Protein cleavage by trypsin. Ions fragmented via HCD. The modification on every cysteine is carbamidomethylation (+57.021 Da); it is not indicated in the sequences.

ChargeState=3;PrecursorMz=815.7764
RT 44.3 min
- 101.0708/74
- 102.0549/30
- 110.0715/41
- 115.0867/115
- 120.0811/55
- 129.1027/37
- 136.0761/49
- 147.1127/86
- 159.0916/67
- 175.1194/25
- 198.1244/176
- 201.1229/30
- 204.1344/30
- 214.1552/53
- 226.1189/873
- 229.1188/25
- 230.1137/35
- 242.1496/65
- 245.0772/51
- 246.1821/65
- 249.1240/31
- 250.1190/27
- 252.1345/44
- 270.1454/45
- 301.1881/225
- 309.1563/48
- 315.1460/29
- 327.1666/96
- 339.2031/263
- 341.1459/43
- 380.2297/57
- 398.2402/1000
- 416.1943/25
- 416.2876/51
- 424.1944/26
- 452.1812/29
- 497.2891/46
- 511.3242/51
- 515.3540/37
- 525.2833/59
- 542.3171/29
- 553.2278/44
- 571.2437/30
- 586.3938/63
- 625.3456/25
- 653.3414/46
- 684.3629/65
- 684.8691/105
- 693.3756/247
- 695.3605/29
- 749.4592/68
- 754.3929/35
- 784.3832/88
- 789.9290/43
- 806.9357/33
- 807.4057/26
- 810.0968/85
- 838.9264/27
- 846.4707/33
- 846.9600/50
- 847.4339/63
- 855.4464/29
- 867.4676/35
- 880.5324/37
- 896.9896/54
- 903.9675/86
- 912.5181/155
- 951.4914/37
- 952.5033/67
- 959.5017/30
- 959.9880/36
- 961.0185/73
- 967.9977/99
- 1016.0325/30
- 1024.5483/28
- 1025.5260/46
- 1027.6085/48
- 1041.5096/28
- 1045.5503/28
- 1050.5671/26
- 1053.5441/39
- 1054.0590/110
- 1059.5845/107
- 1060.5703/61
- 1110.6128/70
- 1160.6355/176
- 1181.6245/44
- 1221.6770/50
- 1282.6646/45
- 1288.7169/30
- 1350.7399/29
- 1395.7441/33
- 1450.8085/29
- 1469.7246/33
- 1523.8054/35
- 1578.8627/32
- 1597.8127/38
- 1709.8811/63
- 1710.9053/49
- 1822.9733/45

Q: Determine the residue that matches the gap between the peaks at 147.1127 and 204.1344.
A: Delta = 57.0217; match: glycine (G) (residue mass 57.0215).

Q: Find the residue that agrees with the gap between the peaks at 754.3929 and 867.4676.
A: The gap equals 113.0747 and corresponds to leucine or isoleucine (L/I), which has a residue mass of 113.0841.

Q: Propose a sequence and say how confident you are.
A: PQLWQTIQTQGHFQLQLPPGK (prob. 99%)

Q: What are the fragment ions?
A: y1 at 147.11, y2 at 204.13, y3 at 301.19, y4 at 398.24, y5 at 511.32, y8 at 880.53, y9 at 1027.61, y11 at 1221.68, y14 at 1578.86, y14(2+) at 789.93, y15(2+) at 846.47, y16(2+) at 896.99, y17(2+) at 961.02, y18(2+) at 1054.06, y19(2+) at 1110.61, b2 at 226.12, b3 at 339.20, b4 at 525.28, b5 at 653.34, b6 at 754.39, b7 at 867.47, b14(2+) at 847.43, b15(2+) at 903.97, b16(2+) at 968.00, b17(2+) at 1024.55, y1-H2O at 129.10, y4-H2O at 380.23, y17-NH3(2+) at 952.50, y18-NH3(2+) at 1045.55, b17-NH3(2+) at 1016.03, a2 at 198.12, a4 at 497.29, a5 at 625.35, parent-NH3(3+) at 810.10, QL-CO internal at 214.16, QT internal at 230.11, QL internal at 242.15, PPG internal at 252.13, WQ internal at 315.15, WQT internal at 416.19, TQGH internal at 424.19, imm. Q at 101.07, imm. H at 110.07, imm. F at 120.08, imm. W at 159.09

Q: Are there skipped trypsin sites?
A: Zero missed sites.

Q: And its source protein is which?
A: Thyroglobulin (TG, P01266), residues 1284 to 1304.

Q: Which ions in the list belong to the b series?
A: b2, b3, b4, b5, b6, b7, b14, b15, b16 and b17.